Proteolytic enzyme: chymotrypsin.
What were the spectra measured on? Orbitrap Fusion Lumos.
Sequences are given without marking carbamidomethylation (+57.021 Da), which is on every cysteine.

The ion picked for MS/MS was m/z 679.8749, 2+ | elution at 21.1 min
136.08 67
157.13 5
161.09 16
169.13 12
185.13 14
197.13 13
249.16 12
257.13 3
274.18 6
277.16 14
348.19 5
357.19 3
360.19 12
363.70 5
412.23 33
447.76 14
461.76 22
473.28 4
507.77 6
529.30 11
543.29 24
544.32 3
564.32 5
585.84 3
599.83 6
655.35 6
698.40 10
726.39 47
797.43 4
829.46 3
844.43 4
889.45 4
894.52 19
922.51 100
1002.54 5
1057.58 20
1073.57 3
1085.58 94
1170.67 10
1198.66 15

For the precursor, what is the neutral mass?
1357.735 Da = 2 × (m/z − 1.00728).

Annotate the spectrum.
y2 +AA at 161.09; y3 +L at 274.18; b3 +AER at 357.19; b7 at 655.35; b8 +A at 726.39; b8^2 at 363.70; b9^2 +P at 412.23; b10 +V at 922.51; b10^2 at 461.76; b11 +Y at 1085.58; b11^2 at 543.29; b12 +L at 1198.66; b12^2 at 599.83; a8 at 698.40; a10 at 894.52; a11 at 1057.58; a12 at 1170.67; internal-LA-CO at 157.13; internal-PV-CO at 169.13; internal-LA at 185.13; internal-PV at 197.13; internal-YL-CO at 249.16; internal-GAGA at 257.13; internal-YL at 277.16; internal-YLA at 348.19; internal-PVY at 360.19; internal-PVYL at 473.28; internal-PVYLA at 544.32; imm(Y) at 136.08

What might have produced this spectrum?
AERIGAGAPVYLAA
Estimated probability: 99%

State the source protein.
Histone H2A type 1-A (H2AC1, Q96QV6), residues 41 to 54.

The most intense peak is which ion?
Peak at m/z 922.51, assigned b10: the first 10 residues (AERIGAGAPV), charge 1+.